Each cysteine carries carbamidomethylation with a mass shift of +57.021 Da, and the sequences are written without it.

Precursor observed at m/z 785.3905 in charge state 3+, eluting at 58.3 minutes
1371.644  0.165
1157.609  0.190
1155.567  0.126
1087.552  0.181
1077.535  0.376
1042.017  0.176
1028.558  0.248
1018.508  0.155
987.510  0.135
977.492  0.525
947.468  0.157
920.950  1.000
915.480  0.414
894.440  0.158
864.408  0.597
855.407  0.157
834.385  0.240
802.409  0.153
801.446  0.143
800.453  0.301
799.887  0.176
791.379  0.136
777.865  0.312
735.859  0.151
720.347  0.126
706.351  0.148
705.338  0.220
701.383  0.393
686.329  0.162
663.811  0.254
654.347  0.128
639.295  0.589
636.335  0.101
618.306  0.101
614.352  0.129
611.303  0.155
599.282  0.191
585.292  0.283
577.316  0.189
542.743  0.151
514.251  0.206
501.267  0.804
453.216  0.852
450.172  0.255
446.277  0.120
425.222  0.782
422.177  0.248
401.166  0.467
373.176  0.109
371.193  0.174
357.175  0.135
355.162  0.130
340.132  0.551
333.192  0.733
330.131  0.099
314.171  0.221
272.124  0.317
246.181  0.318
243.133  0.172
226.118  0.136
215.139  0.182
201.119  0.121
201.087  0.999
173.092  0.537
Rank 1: AEAEIIEQVTDHAIESGAEDVK (confidence 90%)
Precursor mass error: +9.0 ppm | Explained intensity: 46% | Cleavages seen: 15 of 21 | Taxon: Psylliodes chrysocephalus | Neutral mass: 2353.150 Da
Assignments:
m/z 246.181: y2
m/z 618.306: y6
m/z 705.338: y7
m/z 834.385: y8
m/z 947.468: y9
m/z 1018.508: y10
m/z 1155.567: y11
m/z 1371.644: y13
m/z 686.329: y13^2
m/z 735.859: y14^2
m/z 799.887: y15^2
m/z 864.408: y16^2
m/z 920.950: y17^2
m/z 977.492: y18^2
m/z 1042.017: y19^2
m/z 1077.535: y20^2
m/z 201.087: b2
m/z 272.124: b3
m/z 401.166: b4
m/z 514.251: b5
m/z 791.379: y15-17^2
m/z 855.407: y16-18^2
m/z 173.092: a2
m/z 215.139: int EI-28
m/z 243.133: int EI
m/z 314.171: int AEI
m/z 330.131: int EAE
m/z 357.175: int EQV
m/z 371.193: int IEQ

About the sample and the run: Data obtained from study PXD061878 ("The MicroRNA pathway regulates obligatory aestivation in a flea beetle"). Taxon: Psylliodes chrysocephalus. Whole bodies of four females pooled, urea/thiourea extraction, chloroform/methanol precipitation, trypsin digestion in RapiGest, C18 StageTip cleanup; nano-LC reversed phase on Q Exactive HF, data-dependent top-10 HCD, label-free quantification in MaxQuant. Conditions of this sample: material: whole body, adult females (pool of 4). Protein cleavage by trypsin. Ions fragmented via HCD.